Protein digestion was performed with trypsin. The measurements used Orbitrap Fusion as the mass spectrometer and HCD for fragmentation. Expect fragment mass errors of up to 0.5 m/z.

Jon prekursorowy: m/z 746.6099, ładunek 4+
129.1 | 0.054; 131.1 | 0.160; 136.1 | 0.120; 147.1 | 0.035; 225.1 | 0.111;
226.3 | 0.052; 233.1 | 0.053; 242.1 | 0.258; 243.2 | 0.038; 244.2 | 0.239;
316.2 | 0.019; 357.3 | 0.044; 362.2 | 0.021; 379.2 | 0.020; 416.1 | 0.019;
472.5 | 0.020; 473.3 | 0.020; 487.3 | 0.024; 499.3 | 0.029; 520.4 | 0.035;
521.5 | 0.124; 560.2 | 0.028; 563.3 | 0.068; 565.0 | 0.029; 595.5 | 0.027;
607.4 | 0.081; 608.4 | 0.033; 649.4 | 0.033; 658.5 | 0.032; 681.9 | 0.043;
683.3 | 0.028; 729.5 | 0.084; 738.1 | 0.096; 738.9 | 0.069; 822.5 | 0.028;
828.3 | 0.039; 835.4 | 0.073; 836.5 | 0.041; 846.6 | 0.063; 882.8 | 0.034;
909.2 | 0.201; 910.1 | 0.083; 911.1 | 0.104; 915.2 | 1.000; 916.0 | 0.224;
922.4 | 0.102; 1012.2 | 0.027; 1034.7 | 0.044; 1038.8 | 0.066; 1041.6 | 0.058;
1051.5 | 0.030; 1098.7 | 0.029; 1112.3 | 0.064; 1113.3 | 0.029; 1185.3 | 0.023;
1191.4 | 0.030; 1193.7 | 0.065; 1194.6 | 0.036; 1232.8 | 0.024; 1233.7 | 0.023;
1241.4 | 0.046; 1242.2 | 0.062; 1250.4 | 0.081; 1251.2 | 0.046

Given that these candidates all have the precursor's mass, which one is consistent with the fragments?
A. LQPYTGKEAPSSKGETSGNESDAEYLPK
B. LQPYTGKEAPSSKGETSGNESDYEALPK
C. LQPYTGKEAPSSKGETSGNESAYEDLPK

Best fit: A
Counting the matched b and y ions gives 19 for A, 15 for B and 16 for C.

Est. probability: 0.99
Peak labels:
* 129.1 = y1-18
* 136.1 = imm Y
* 147.1 = y1
* 225.1 = b2-17
* 242.1 = b2
* 244.2 = y2
* 357.3 = y3
* 520.4 = y4
* 607.4 = b18^3
* 649.4 = y5
* 835.4 = y7
* 836.5 = y7 iso1
* 915.2 = y26^3
* 922.4 = y8
* 1051.5 = y9
* 1098.7 = y21^2